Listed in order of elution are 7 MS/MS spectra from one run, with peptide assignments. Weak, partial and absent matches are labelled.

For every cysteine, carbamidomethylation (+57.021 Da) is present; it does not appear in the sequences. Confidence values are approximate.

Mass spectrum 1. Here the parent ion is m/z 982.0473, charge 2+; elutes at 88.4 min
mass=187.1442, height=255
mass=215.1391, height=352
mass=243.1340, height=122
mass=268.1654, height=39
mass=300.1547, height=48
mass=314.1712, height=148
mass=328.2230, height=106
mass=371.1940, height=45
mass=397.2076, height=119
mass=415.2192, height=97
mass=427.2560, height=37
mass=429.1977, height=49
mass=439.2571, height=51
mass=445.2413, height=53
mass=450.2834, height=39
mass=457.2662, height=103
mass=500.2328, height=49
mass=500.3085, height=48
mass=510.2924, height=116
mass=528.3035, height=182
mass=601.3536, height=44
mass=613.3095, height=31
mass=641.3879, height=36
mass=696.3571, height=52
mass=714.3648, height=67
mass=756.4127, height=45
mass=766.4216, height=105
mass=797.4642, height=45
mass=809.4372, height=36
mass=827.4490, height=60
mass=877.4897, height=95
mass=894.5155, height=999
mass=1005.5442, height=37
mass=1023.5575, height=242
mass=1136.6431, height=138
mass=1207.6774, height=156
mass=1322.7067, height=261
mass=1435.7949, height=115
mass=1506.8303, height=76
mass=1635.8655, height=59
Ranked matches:
1) TLIEAIDAIEPPVRPSNK 0.50
2) TLLEAIDAIEPPVRPSNK 0.50
Mass alone cannot separate the I and L versions.
Annotation for the first candidate:
mass=187.1442, height=255 (a2)
mass=215.1391, height=352 (b2)
mass=243.1340, height=122 (int(IE))
mass=268.1654, height=39 (?)
mass=300.1547, height=48 (int(AID))
mass=314.1712, height=148 (int(IEA))
mass=328.2230, height=106 (b3)
mass=371.1940, height=45 (int(AIDA))
mass=397.2076, height=119 (?)
mass=415.2192, height=97 (?)
mass=427.2560, height=37 (int(LIEA))
mass=429.1977, height=49 (int(EAID))
mass=439.2571, height=51 (b4-H2O)
mass=445.2413, height=53 (y4)
mass=450.2834, height=39 (int(PPVR))
mass=457.2662, height=103 (b4)
mass=500.2328, height=49 (?)
mass=500.3085, height=48 (a5)
mass=510.2924, height=116 (b5-H2O)
mass=528.3035, height=182 (b5)
mass=601.3536, height=44 (?)
mass=613.3095, height=31 (?)
mass=641.3879, height=36 (b6)
mass=696.3571, height=52 (?)
mass=714.3648, height=67 (?)
mass=756.4127, height=45 (b7)
mass=766.4216, height=105 (?)
mass=797.4642, height=45 (y7)
mass=809.4372, height=36 (b8-H2O)
mass=827.4490, height=60 (b8)
mass=877.4897, height=95 (y8-NH3)
mass=894.5155, height=999 (y8)
mass=1005.5442, height=37 (y9-H2O)
mass=1023.5575, height=242 (y9)
mass=1136.6431, height=138 (y10)
mass=1207.6774, height=156 (y11)
mass=1322.7067, height=261 (y12)
mass=1435.7949, height=115 (y13)
mass=1506.8303, height=76 (y14)
mass=1635.8655, height=59 (y15)

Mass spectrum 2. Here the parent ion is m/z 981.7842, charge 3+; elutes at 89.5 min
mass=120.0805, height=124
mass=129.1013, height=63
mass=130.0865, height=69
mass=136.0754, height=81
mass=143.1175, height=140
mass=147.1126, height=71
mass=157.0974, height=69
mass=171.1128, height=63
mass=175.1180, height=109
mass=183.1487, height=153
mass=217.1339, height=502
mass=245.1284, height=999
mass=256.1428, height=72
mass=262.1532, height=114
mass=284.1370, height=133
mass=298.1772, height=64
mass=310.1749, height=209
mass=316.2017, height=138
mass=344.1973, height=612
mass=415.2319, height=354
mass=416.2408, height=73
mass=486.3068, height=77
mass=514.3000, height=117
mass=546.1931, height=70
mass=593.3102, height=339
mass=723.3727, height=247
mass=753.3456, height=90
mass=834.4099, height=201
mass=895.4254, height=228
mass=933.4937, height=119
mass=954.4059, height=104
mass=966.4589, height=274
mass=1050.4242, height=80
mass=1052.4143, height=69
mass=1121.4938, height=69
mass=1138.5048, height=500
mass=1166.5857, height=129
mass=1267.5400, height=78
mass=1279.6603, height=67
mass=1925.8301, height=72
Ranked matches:
1) AVPFVPISGFN[Deamidated]GDNM[Oxidation]LEPSSNCPWYK 0.70
2) AVPFVPISGFNGDN[Deamidated]M[Oxidation]LEPSSNCPWYK 0.20
Annotation for the first candidate:
mass=120.0805, height=124 (immonium F)
mass=129.1013, height=63 (y1-H2O)
mass=130.0865, height=69 (y1-NH3)
mass=136.0754, height=81 (immonium Y)
mass=143.1175, height=140 (a2)
mass=147.1126, height=71 (y1)
mass=157.0974, height=69 (?)
mass=171.1128, height=63 (b2)
mass=175.1180, height=109 (?)
mass=183.1487, height=153 (?)
mass=217.1339, height=502 (?)
mass=245.1284, height=999 (?)
mass=256.1428, height=72 (?)
mass=262.1532, height=114 (?)
mass=284.1370, height=133 (?)
mass=298.1772, height=64 (int(PIS))
mass=310.1749, height=209 (y2)
mass=316.2017, height=138 (?)
mass=344.1973, height=612 (int(VPF))
mass=415.2319, height=354 (b4)
mass=416.2408, height=73 (?)
mass=486.3068, height=77 (a5)
mass=514.3000, height=117 (b5)
mass=546.1931, height=70 (int(PSSNC))
mass=593.3102, height=339 (y4)
mass=723.3727, height=247 (?)
mass=753.3456, height=90 (y5)
mass=834.4099, height=201 (?)
mass=895.4254, height=228 (?)
mass=933.4937, height=119 (?)
mass=954.4059, height=104 (y7)
mass=966.4589, height=274 (?)
mass=1050.4242, height=80 (?)
mass=1052.4143, height=69 (?)
mass=1121.4938, height=69 (y9-NH3)
mass=1138.5048, height=500 (y9)
mass=1166.5857, height=129 (?)
mass=1267.5400, height=78 (y10)
mass=1279.6603, height=67 (?)
mass=1925.8301, height=72 (?)

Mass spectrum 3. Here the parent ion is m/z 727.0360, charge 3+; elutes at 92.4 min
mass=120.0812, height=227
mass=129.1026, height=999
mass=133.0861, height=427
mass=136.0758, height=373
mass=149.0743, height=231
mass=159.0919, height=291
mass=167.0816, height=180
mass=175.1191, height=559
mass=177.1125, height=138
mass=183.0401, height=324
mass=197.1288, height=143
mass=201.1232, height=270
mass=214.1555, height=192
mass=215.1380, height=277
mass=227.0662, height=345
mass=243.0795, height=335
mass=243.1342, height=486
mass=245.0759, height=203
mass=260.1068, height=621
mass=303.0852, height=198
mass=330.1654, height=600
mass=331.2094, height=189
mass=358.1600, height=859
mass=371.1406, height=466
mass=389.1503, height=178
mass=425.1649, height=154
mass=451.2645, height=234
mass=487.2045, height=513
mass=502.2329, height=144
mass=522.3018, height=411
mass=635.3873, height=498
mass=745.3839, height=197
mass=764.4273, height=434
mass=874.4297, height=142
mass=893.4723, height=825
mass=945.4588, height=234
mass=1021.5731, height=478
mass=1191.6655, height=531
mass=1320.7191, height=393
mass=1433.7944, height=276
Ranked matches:
1) [Formyl]-TDLEMQIEGLKEELAYLR 0.90
Chemical formula: C95H155N23O33S; Theoretical neutral mass: 2178.0878 Da; Explained intensity: 67%; Protein: Keratin, type I cytoskeletal 16 (KRT16, P08779); Organism: Homo sapiens
Annotation:
mass=120.0812, height=227 (?)
mass=129.1026, height=999 (?)
mass=133.0861, height=427 (?)
mass=136.0758, height=373 (immonium Y)
mass=149.0743, height=231 (?)
mass=159.0919, height=291 (?)
mass=167.0816, height=180 (?)
mass=175.1191, height=559 (y1)
mass=177.1125, height=138 (?)
mass=183.0401, height=324 (?)
mass=197.1288, height=143 (?)
mass=201.1232, height=270 (?)
mass=214.1555, height=192 (?)
mass=215.1380, height=277 (int(LE-CO))
mass=227.0662, height=345 (b2-H2O)
mass=243.0795, height=335 (?)
mass=243.1342, height=486 (int(LE))
mass=245.0759, height=203 (b2)
mass=260.1068, height=621 (int(MQ))
mass=303.0852, height=198 (?)
mass=330.1654, height=600 (a3)
mass=331.2094, height=189 (?)
mass=358.1600, height=859 (b3)
mass=371.1406, height=466 (int(EMQ-H2O))
mass=389.1503, height=178 (int(EMQ))
mass=425.1649, height=154 (?)
mass=451.2645, height=234 (y3)
mass=487.2045, height=513 (b4)
mass=502.2329, height=144 (int(LEMQ))
mass=522.3018, height=411 (y4)
mass=635.3873, height=498 (y5)
mass=745.3839, height=197 (?)
mass=764.4273, height=434 (y6)
mass=874.4297, height=142 (?)
mass=893.4723, height=825 (y7)
mass=945.4588, height=234 (?)
mass=1021.5731, height=478 (y8)
mass=1191.6655, height=531 (y10)
mass=1320.7191, height=393 (y11)
mass=1433.7944, height=276 (y12)

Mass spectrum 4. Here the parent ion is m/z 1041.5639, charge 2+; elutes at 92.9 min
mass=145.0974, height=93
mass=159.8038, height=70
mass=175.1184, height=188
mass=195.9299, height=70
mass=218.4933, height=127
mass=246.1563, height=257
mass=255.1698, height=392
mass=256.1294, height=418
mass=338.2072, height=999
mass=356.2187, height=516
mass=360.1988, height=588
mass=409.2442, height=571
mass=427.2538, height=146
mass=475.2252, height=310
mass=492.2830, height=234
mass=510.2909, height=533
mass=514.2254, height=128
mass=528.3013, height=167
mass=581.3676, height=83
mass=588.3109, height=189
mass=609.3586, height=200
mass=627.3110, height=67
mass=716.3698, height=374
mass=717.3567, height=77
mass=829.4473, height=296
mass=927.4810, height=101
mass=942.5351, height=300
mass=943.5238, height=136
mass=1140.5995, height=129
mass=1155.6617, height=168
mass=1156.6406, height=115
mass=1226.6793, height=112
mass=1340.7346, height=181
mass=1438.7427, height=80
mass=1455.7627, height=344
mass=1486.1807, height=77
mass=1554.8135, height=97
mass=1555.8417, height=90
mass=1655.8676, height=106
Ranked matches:
1) [Formyl]-ILTATVDNANVLLQIDNAR 0.90
Chemical formula: C89H152N26O31; Theoretical neutral mass: 2081.1117 Da; Explained intensity: 80%; Protein: Keratin, type I cytoskeletal 14 (KRT14, P02533); Organism: Homo sapiens
Annotation:
mass=145.0974, height=93 (?)
mass=159.8038, height=70 (?)
mass=175.1184, height=188 (y1)
mass=195.9299, height=70 (?)
mass=218.4933, height=127 (?)
mass=246.1563, height=257 (y2)
mass=255.1698, height=392 (b2)
mass=256.1294, height=418 (?)
mass=338.2072, height=999 (b3-H2O)
mass=356.2187, height=516 (b3)
mass=360.1988, height=588 (y3)
mass=409.2442, height=571 (b4-H2O)
mass=427.2538, height=146 (b4)
mass=475.2252, height=310 (y4)
mass=492.2830, height=234 (?)
mass=510.2909, height=533 (b5-H2O)
mass=514.2254, height=128 (?)
mass=528.3013, height=167 (b5)
mass=581.3676, height=83 (?)
mass=588.3109, height=189 (y5)
mass=609.3586, height=200 (b6-H2O)
mass=627.3110, height=67 (?)
mass=716.3698, height=374 (y6)
mass=717.3567, height=77 (?)
mass=829.4473, height=296 (y7)
mass=927.4810, height=101 (b9)
mass=942.5351, height=300 (y8)
mass=943.5238, height=136 (?)
mass=1140.5995, height=129 (b11)
mass=1155.6617, height=168 (y10)
mass=1156.6406, height=115 (?)
mass=1226.6793, height=112 (y11)
mass=1340.7346, height=181 (y12)
mass=1438.7427, height=80 (y13-NH3)
mass=1455.7627, height=344 (y13)
mass=1486.1807, height=77 (?)
mass=1554.8135, height=97 (y14)
mass=1555.8417, height=90 (?)
mass=1655.8676, height=106 (y15)

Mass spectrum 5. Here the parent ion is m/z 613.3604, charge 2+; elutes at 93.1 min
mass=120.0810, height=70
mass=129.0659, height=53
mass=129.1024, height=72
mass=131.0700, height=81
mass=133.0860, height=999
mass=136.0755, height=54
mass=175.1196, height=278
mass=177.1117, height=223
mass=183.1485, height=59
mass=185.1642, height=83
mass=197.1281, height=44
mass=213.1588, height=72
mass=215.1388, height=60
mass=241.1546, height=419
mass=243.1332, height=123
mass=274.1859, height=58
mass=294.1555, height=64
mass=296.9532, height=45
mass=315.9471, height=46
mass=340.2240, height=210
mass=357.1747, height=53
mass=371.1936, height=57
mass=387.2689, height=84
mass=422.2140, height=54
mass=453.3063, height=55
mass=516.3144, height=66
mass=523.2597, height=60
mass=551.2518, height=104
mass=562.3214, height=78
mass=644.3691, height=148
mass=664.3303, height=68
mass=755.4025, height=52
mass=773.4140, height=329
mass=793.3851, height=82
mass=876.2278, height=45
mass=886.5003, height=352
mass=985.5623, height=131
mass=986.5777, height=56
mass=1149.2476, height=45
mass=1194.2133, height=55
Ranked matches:
1) [Formyl]-IVVLEQELVR 0.85
2) anything else 0.15
Chemical formula: C55H96N14O17; Theoretical neutral mass: 1224.7078 Da; Explained intensity: 49%; Protein: Eisosome core component (PIL1, A0A229XT98); Organism: Aspergillus fumigatus
Annotation:
mass=120.0810, height=70 (?)
mass=129.0659, height=53 (?)
mass=129.1024, height=72 (?)
mass=131.0700, height=81 (?)
mass=133.0860, height=999 (?)
mass=136.0755, height=54 (?)
mass=175.1196, height=278 (y1)
mass=177.1117, height=223 (?)
mass=183.1485, height=59 (?)
mass=185.1642, height=83 (?)
mass=197.1281, height=44 (?)
mass=213.1588, height=72 (a2)
mass=215.1388, height=60 (int(LE-CO))
mass=241.1546, height=419 (b2)
mass=243.1332, height=123 (int(LE))
mass=274.1859, height=58 (y2)
mass=294.1555, height=64 (?)
mass=296.9532, height=45 (?)
mass=315.9471, height=46 (?)
mass=340.2240, height=210 (b3)
mass=357.1747, height=53 (?)
mass=371.1936, height=57 (int(LEQ))
mass=387.2689, height=84 (y3)
mass=422.2140, height=54 (?)
mass=453.3063, height=55 (b4)
mass=516.3144, height=66 (y4)
mass=523.2597, height=60 (?)
mass=551.2518, height=104 (?)
mass=562.3214, height=78 (?)
mass=644.3691, height=148 (y5)
mass=664.3303, height=68 (?)
mass=755.4025, height=52 (y6-H2O)
mass=773.4140, height=329 (y6)
mass=793.3851, height=82 (?)
mass=876.2278, height=45 (?)
mass=886.5003, height=352 (y7)
mass=985.5623, height=131 (y8)
mass=986.5777, height=56 (?)
mass=1149.2476, height=45 (?)
mass=1194.2133, height=55 (?)

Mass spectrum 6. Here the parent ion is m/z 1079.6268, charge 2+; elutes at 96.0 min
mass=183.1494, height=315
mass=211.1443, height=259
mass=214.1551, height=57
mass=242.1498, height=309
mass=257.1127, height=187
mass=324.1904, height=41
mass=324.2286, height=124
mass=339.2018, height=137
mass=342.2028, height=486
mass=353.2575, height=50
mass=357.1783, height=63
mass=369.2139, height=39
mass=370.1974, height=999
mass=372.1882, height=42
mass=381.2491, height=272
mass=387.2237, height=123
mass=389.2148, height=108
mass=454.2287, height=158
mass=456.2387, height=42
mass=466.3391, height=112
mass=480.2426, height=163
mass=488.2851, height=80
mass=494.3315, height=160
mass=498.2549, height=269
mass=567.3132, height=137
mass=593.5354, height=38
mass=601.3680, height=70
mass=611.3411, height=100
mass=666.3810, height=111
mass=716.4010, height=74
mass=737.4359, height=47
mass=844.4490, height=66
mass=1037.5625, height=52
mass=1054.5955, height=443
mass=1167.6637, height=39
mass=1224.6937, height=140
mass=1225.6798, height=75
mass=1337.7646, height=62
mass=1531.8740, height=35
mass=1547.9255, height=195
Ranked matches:
1) [Formyl]-LDLQIPIIGIPIQDLVNQK 0.90
Chemical formula: C99H168N24O29; Theoretical neutral mass: 2157.2409 Da; Explained intensity: 90%
Annotation:
mass=183.1494, height=315 (int(IP-CO))
mass=211.1443, height=259 (int(IP))
mass=214.1551, height=57 (int(LQ-CO))
mass=242.1498, height=309 (int(LQ))
mass=257.1127, height=187 (b2)
mass=324.1904, height=41 (?)
mass=324.2286, height=124 (int(IPI))
mass=339.2018, height=137 (int(QIP))
mass=342.2028, height=486 (a3)
mass=353.2575, height=50 (?)
mass=357.1783, height=63 (int(DLQ))
mass=369.2139, height=39 (?)
mass=370.1974, height=999 (b3)
mass=372.1882, height=42 (y3-NH3)
mass=381.2491, height=272 (int(PIIG))
mass=387.2237, height=123 (?)
mass=389.2148, height=108 (y3)
mass=454.2287, height=158 (int(PIQD))
mass=456.2387, height=42 (?)
mass=466.3391, height=112 (?)
mass=480.2426, height=163 (b4-H2O)
mass=488.2851, height=80 (y4)
mass=494.3315, height=160 (int(PIIGI))
mass=498.2549, height=269 (b4)
mass=567.3132, height=137 (int(PIQDL))
mass=593.5354, height=38 (?)
mass=601.3680, height=70 (y5)
mass=611.3411, height=100 (b5)
mass=666.3810, height=111 (int(PIQDLV))
mass=716.4010, height=74 (y6)
mass=737.4359, height=47 (?)
mass=844.4490, height=66 (y7)
mass=1037.5625, height=52 (y9-NH3)
mass=1054.5955, height=443 (y9)
mass=1167.6637, height=39 (y10)
mass=1224.6937, height=140 (y11)
mass=1225.6798, height=75 (?)
mass=1337.7646, height=62 (y12)
mass=1531.8740, height=35 (?)
mass=1547.9255, height=195 (y14)

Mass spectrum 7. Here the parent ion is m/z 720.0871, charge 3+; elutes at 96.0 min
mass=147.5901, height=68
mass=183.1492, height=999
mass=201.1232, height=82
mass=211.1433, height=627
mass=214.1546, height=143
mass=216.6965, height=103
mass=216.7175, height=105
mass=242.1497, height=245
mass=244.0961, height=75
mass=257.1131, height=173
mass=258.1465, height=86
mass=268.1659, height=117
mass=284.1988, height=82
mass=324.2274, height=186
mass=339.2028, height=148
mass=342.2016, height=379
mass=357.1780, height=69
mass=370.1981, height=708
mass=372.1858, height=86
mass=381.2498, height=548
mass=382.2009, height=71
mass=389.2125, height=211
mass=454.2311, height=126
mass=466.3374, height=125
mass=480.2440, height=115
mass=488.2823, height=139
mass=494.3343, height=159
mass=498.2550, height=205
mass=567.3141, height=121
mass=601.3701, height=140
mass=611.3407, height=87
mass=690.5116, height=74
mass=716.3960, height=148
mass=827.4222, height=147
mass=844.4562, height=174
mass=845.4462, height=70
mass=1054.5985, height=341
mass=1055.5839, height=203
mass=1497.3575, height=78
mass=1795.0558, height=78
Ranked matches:
1) [Formyl]-LDLQIPIIGIPIQDLVNQK 0.90
Chemical formula: C99H168N24O29; Theoretical neutral mass: 2157.2409 Da; Explained intensity: 86%
Annotation:
mass=147.5901, height=68 (?)
mass=183.1492, height=999 (int(IP-CO))
mass=201.1232, height=82 (?)
mass=211.1433, height=627 (int(IP))
mass=214.1546, height=143 (int(LQ-CO))
mass=216.6965, height=103 (?)
mass=216.7175, height=105 (?)
mass=242.1497, height=245 (int(LQ))
mass=244.0961, height=75 (?)
mass=257.1131, height=173 (b2)
mass=258.1465, height=86 (y2-NH3)
mass=268.1659, height=117 (int(GIP))
mass=284.1988, height=82 (int(IIG))
mass=324.2274, height=186 (int(IPI))
mass=339.2028, height=148 (int(QIP))
mass=342.2016, height=379 (a3)
mass=357.1780, height=69 (int(DLQ))
mass=370.1981, height=708 (b3)
mass=372.1858, height=86 (y3-NH3)
mass=381.2498, height=548 (int(PIIG))
mass=382.2009, height=71 (?)
mass=389.2125, height=211 (y3)
mass=454.2311, height=126 (int(PIQD))
mass=466.3374, height=125 (?)
mass=480.2440, height=115 (b4-H2O)
mass=488.2823, height=139 (y4)
mass=494.3343, height=159 (int(PIIGI))
mass=498.2550, height=205 (b4)
mass=567.3141, height=121 (int(PIQDL))
mass=601.3701, height=140 (y5)
mass=611.3407, height=87 (b5)
mass=690.5116, height=74 (?)
mass=716.3960, height=148 (y6)
mass=827.4222, height=147 (y7-NH3)
mass=844.4562, height=174 (y7)
mass=845.4462, height=70 (?)
mass=1054.5985, height=341 (y9)
mass=1055.5839, height=203 (?)
mass=1497.3575, height=78 (?)
mass=1795.0558, height=78 (?)

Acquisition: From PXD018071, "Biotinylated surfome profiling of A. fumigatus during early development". The sample is from Aspergillus fumigatus CEA10. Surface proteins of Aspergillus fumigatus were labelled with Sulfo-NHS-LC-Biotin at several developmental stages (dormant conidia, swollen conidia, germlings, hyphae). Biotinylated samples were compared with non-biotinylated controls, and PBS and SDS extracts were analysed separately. Recorded for this sample: strain: CEA10; extract: SDS buffer extract. Proteins were subjected to digestion with trypsin. Which instrument? Q Exactive HF.